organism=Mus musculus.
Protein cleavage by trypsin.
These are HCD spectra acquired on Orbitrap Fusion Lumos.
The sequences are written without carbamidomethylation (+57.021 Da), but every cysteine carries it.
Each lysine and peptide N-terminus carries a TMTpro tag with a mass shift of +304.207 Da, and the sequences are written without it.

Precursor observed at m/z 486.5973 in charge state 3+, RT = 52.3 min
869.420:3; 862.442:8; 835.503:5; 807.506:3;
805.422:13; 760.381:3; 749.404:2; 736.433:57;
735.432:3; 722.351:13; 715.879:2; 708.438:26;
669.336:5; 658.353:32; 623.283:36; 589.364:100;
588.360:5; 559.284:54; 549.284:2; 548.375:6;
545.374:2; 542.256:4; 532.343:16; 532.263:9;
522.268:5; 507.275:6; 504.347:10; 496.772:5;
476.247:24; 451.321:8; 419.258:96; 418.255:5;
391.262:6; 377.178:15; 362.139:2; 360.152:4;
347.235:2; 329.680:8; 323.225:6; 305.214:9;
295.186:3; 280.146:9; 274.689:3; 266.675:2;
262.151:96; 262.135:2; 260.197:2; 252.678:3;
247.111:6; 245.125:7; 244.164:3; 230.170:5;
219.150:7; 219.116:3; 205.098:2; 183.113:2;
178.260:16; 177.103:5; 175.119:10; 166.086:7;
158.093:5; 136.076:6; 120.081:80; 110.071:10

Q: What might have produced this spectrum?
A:
  NIGFVM(ox)VDSR - secure, 99%

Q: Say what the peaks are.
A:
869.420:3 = y7+; 862.442:8 = y8-CH4SO+; 835.503:5 = b5+; 807.506:3 = a5+;
805.422:13 = y7-CH4SO+; 760.381:3 = ?; 749.404:2 = ?; 736.433:57 = b4+;
735.432:3 = ?; 722.351:13 = y6+; 715.879:2 = ?; 708.438:26 = a4+;
669.336:5 = ?; 658.353:32 = y6-CH4SO+; 623.283:36 = y5+; 589.364:100 = b3+;
588.360:5 = ?; 559.284:54 = y5-CH4SO+; 549.284:2 = ?; 548.375:6 = ?;
545.374:2 = ?; 542.256:4 = ?; 532.343:16 = b2+; 532.263:9 = ?;
522.268:5 = ?; 507.275:6 = ?; 504.347:10 = a2+; 496.772:5 = ?;
476.247:24 = y4+; 451.321:8 = ?; 419.258:96 = b1+; 418.255:5 = ?;
391.262:6 = a1+; 377.178:15 = y3+; 362.139:2 = M(ox)VD internal; 360.152:4 = y3-NH3+;
347.235:2 = ?; 329.680:8 = ?; 323.225:6 = ?; 305.214:9 = intact tag;
295.186:3 = ?; 280.146:9 = ?; 274.689:3 = ?; 266.675:2 = ?;
262.151:96 = y2+; 262.135:2 = ?; 260.197:2 = ?; 252.678:3 = ?;
247.111:6 = VM(ox) internal; 245.125:7 = y2-NH3+; 244.164:3 = ?; 230.170:5 = ?;
219.150:7 = ?; 219.116:3 = VM(ox)-CO internal; 205.098:2 = GF internal; 183.113:2 = ?;
178.260:16 = ?; 177.103:5 = GF-CO internal; 175.119:10 = y1+; 166.086:7 = ?;
158.093:5 = y1-NH3+; 136.076:6 = ?; 120.081:80 = imm. F; 110.071:10 = ?

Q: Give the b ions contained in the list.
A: b1, b2, b3, b4 and b5.